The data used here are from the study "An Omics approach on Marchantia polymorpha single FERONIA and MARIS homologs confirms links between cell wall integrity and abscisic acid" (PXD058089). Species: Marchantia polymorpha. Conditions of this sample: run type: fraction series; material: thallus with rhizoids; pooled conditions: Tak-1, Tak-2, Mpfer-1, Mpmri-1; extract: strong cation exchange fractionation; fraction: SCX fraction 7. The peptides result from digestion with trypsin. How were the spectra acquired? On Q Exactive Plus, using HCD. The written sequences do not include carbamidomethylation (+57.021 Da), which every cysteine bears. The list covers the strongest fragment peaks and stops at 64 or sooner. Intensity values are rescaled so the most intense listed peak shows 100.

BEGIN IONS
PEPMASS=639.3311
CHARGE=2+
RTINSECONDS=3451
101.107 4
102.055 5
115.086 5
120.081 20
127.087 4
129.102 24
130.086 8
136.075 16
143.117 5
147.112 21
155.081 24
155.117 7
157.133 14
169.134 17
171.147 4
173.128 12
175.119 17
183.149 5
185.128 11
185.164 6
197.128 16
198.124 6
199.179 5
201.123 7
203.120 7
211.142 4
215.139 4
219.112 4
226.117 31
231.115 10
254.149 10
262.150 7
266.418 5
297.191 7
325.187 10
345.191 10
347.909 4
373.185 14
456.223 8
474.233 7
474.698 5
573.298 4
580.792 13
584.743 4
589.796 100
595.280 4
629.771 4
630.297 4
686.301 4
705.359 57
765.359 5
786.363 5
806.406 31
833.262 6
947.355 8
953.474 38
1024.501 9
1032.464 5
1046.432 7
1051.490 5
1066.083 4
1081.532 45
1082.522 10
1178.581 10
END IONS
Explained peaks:
147.112: y_1
705.359: y_6
806.406: y_7
953.474: y_8
1081.532: y_10
1178.581: y_11
589.796: y_11^2
197.128: b_2
254.149: b_3
325.187: b_4
573.298: b_6
129.102: y_1-H2O
130.086: y_1-NH3
580.792: y_11-H2O^2
169.134: a_2
297.191: a_4
127.087: int. PG-CO
155.081: int. PG
173.128: int. SI-CO
201.123: int. SI
219.112: int. AF
226.117: int. PGA
373.185: int. PGAF
474.233: int. PGAFT
101.107: immonium K
120.081: immonium F
Candidate peptides:
1. VPGAFTPTCSIK: 0.75
2. VPGAFTPTCSLK: 0.20
Measured neutral mass: 1276.648 Da